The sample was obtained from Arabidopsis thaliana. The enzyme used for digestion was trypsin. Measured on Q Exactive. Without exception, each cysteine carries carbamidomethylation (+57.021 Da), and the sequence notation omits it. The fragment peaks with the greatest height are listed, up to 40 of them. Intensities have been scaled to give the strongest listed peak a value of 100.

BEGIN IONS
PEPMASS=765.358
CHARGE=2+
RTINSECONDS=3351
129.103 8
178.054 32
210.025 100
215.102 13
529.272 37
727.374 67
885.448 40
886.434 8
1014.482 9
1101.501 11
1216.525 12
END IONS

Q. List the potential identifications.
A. VDVDSEGTPTPQER [very strong, 99%]

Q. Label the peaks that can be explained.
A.
215.102  b2
529.272  y4
727.374  y6
885.448  y8
1014.482  y9
1101.501  y10
1216.525  y11

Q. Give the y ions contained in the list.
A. y4, y6, y8, y9, y10 and y11.

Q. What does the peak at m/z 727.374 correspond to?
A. At m/z 727.374: y6, corresponding to the last 6 residues (PTPQER), charge 1+.